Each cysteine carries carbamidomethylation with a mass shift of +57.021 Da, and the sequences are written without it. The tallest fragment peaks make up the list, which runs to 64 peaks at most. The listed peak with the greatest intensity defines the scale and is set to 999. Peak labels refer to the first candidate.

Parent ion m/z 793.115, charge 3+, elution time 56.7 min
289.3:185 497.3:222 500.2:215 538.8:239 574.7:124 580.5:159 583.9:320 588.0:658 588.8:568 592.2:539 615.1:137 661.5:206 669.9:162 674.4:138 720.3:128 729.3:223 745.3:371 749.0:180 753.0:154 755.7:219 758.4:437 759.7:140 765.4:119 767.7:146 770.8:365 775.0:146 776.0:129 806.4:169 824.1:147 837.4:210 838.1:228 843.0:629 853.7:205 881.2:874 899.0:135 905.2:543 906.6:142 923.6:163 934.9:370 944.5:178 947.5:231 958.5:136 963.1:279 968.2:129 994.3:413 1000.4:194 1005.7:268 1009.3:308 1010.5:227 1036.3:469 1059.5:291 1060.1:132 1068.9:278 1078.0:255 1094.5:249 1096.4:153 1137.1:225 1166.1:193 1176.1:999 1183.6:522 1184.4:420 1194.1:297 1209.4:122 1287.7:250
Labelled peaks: 745.3 (y7), 1183.6 (y11), 592.2 (y11++), 749.0 (y14++), 1068.9 (y20++), 881.2 (b8), 994.3 (b9), 767.7 (b14++), 1009.3 (b19++), 588.8 (b11-H2O++), 758.4 (b14-H2O++), 1000.4 (b19-H2O++), 1184.4 (y11 isotope)
Putative peptide: IQQIDVAILTVPLEVAQDAANR [probable]
Modified residues: none
Elemental formula: C104H177N29O34
Theoretical neutral mass: 2376.3013 Da
Explained intensity: 30%
Cleavages seen: 7 of 21
Source protein: Redox-sensing transcriptional repressor Rex (rex, A0A2T5I8B5)
Organism: Trichococcus patagoniensis
Precursor neutral mass: 2376.323 Da
Residues whose order the peaks leave open: I1-Q2, Q3-I8, T10-V11, P12-E14, A16-A19, A20-R22

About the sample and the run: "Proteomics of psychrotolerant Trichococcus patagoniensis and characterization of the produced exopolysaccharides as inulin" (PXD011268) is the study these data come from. Sample organism: Trichococcus patagoniensis. Experimental condition: strain: DSM 18806T; material: cells; treatment: growth at 0 °C; extract: French press lysate, in-gel tryptic digest; fraction: gel slice d. Enzyme used for proteolysis: trypsin. MS/MS on LTQ Orbitrap, fragmentation by CID. Low-resolution MS/MS; allow 0.5 m/z on fragment masses.